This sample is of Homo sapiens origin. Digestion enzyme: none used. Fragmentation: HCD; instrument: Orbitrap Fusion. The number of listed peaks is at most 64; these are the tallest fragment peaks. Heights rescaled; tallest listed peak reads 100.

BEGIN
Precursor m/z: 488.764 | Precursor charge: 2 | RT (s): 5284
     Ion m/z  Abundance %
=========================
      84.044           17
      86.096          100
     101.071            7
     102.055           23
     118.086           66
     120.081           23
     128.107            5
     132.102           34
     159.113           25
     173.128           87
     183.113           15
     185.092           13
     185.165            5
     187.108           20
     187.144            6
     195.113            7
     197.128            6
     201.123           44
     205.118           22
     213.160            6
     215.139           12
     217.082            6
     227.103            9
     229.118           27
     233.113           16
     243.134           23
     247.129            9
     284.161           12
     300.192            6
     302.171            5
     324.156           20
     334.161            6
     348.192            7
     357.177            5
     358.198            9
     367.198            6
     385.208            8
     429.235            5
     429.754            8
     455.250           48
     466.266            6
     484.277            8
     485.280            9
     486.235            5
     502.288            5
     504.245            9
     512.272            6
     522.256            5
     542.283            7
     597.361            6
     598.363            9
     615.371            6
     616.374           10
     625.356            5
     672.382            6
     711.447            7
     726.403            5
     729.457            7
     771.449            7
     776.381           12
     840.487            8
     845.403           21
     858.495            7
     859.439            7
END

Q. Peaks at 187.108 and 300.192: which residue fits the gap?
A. Gap 113.084: leucine or isoleucine (L/I), residue mass 113.084.

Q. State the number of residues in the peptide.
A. 9 residues long.

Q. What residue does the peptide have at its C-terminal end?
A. Valine, i.e. V.

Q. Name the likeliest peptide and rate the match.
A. SVLETLTDV, 98%

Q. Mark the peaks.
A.
- 118.086: y1
- 233.113: y2
- 334.161: y3
- 187.108: b2
- 300.192: b3
- 429.235: b4
- 859.439: b8
- 512.272: b5-18
- 625.356: b6-18
- 726.403: b7-18
- 159.113: a2
- 84.044: E-18 immonium
- 86.096: L/I immonium
- 102.055: E immonium
Probable second peptide in the scan: SLFSSPPEI [z=2] - y1 132.102, b2 201.123, b3 348.192, y3 358.198, y4 455.250, b5 522.256, y5 542.283, y7 776.381, b8 845.403